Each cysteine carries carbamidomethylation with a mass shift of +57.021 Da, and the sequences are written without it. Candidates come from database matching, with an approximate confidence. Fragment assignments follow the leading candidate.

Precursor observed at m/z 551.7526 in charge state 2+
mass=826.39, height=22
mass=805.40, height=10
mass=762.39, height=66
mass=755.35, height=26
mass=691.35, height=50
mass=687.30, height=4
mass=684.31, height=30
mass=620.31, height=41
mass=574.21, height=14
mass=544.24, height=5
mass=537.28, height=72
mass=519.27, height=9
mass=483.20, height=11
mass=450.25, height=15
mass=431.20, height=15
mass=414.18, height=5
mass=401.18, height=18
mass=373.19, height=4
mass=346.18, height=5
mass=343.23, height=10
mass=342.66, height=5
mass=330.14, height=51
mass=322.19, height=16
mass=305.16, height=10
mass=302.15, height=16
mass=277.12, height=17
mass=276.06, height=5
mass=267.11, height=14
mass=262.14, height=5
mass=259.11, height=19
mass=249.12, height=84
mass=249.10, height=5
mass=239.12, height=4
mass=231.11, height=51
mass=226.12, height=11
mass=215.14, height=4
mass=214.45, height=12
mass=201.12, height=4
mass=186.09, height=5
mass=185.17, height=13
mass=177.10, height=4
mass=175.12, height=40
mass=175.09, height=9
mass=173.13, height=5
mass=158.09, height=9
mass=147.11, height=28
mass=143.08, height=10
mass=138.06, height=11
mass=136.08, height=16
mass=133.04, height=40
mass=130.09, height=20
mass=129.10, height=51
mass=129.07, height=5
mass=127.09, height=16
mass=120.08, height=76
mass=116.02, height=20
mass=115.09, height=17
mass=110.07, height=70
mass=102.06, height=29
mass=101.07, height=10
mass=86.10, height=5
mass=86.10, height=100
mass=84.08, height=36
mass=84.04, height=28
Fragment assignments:
  175.12 y1
  322.19 y2
  450.25 y3
  537.28 y4
  684.31 y5
  342.66 y5^2
  755.35 y6
  826.39 y7
  277.12 b2
  158.09 y1-NH3
  305.16 y2-NH3
  519.27 y4-H2O
  620.31 y5-CH4SO
  691.35 y6-CH4SO
  762.39 y7-CH4SO
  259.11 b2-H2O
  330.14 b3-H2O
  401.18 b4-H2O
  102.06 a1
  249.12 a2
  84.04 immonium E-H2O
  101.07 immonium Q
  120.08 immonium F
Putative IDs:
* EFAAM[Oxidation]SQFR 0.99
Molecular formula: C48H71N13O15S
Monoisotopic mass: 1101.4913 Da
Mass error: -0.6 ppm
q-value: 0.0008
Protein match: Uncharacterized protein (DPMN_031324, A0A9D4RH80)
Protein's organism: Dreissena polymorpha

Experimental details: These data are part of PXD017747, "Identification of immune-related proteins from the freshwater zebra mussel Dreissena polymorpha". The sample is from Dreissena polymorpha. Cleavage enzyme: trypsin. Which instrument? Q Exactive HF.